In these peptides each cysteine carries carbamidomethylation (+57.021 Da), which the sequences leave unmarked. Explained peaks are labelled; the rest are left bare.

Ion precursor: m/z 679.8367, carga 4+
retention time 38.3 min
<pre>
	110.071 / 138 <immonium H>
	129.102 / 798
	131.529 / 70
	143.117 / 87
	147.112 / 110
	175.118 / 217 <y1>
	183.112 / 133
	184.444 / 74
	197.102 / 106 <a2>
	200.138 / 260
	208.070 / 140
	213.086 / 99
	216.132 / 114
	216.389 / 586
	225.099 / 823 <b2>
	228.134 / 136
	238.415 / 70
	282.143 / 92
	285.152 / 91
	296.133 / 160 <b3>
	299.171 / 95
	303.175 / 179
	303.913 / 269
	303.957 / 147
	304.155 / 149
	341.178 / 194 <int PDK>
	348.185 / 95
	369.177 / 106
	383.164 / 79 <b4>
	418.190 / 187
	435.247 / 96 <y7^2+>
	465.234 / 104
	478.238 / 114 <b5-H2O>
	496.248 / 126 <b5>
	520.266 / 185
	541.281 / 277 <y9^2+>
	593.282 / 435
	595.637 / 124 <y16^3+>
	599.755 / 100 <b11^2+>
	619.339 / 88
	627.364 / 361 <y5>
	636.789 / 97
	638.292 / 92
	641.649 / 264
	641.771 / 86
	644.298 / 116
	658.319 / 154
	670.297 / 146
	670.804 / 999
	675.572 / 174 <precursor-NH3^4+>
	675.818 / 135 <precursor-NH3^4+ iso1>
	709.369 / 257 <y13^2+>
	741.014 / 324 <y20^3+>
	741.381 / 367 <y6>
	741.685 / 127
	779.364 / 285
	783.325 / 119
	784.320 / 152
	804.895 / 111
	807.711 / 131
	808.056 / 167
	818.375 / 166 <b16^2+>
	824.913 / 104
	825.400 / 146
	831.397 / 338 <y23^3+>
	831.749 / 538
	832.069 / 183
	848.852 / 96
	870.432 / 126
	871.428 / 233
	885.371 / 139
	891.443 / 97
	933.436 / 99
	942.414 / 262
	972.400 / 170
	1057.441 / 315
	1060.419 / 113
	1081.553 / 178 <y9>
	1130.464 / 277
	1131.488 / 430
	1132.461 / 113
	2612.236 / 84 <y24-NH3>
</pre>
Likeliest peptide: SHASLPSDHHETPPAAPDKNPQNIR
Estimated confidence: probable
Mods: none | Molecular formula: C115H178N38O39 | Matched intensity: 30% | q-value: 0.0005 | Source protein: Neural cell adhesion molecule L1-like protein (Chl1, P70232) | Protein positions: 695-719 | Measured neutral mass: 2715.318 Da | Order taken from the database: S1-H2, P6-H9, H10-E11, P13-A16, P17-D18, P21-I24

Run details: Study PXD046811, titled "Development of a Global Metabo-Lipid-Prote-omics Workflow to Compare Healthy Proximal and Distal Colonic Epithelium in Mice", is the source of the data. The sample is from Mus musculus. Digestion: trypsin. MS/MS on Q Exactive HF-X, fragmentation by HCD.